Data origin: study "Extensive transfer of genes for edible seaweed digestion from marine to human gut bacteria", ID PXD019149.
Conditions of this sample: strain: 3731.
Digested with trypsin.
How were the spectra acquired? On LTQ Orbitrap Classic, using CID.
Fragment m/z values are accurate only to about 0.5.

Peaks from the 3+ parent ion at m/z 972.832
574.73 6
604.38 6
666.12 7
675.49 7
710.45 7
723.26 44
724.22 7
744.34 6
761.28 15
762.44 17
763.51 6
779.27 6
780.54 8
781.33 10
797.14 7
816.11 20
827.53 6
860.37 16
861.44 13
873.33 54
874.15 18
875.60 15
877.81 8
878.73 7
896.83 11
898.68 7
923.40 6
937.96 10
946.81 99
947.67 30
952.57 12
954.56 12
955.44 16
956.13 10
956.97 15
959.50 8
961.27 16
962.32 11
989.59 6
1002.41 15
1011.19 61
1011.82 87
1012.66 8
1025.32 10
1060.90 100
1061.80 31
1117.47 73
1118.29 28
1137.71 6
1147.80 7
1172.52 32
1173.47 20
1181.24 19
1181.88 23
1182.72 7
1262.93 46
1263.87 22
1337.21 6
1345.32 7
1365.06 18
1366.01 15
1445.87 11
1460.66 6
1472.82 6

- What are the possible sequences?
  STGFYQLVEFNADPTVIDKLELNFR
Certainty: near certain, 99%
Lower-ranked matches: n/a

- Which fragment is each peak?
  723.26 y12++ | 816.11 y14++ | 873.33 y15++ | 946.81 y16++ | 1011.19 y17++ | 1025.32 b9+ | 1060.90 y18++ | 1117.47 y19++ | 1147.80 y9+ | 1172.52 b10+ | 1173.47 b10+ isotope | 1181.24 y20++ | 1262.93 y21++ | 1365.06 y23++ | 1472.82 b13+

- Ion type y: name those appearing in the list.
  y9, y12, y14, y15, y16, y17, y18, y19, y20, y21 and y23.

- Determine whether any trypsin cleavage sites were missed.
  1 in total, after K19.

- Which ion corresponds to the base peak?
  Assignment for m/z 1060.90: y18++, i.e. the last 18 residues (VEFNADPTVIDKLELNFR), charge 2+.